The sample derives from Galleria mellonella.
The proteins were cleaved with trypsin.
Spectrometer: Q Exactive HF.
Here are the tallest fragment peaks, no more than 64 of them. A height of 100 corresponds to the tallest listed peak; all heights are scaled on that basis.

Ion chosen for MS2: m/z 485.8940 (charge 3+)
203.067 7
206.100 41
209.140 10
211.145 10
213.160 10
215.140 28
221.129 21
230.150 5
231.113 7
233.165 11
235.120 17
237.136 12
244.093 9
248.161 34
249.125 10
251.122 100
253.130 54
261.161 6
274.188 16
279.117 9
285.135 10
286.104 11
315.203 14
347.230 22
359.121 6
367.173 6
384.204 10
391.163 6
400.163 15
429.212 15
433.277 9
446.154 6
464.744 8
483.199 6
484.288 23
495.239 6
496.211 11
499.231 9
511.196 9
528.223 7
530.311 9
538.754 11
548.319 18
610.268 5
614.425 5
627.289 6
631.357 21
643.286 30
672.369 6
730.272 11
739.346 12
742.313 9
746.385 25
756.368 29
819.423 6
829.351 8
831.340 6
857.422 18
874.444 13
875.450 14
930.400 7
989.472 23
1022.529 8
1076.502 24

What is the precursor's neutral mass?
1454.660 Da = 3 × (m/z − 1.00728).

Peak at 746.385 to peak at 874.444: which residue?
Delta = 128.059; match: glutamine (Q) (residue mass 128.059).

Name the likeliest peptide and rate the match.
1. MFTSDQDFHVTK (prob. 0.99)

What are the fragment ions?
y2-H2O 230.150, y2 248.161, a2 251.122, b2 279.117, y3 347.230, int DQD 359.121, int FHV 384.204, int QDF 391.163, int DFH 400.163, y7-NH3++ 429.212, int SDQD 446.154, y4 484.288, y8++ 495.239, int DFHV 499.231, int QDFH 528.223, y9++ 538.754, y5 631.357, y6 746.385, y7-NH3 857.422, y7 874.444, y7 M+1 875.450, y8 989.472, y9 1076.502

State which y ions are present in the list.
y2, y3, y4, y5, y6, y7, y8 and y9.

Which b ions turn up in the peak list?
b2.

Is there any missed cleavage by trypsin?
The peptide contains none.

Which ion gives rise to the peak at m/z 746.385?
The ion observed at m/z 746.385 is y6. It represents the last 6 residues (DFHVTK), charge 1+.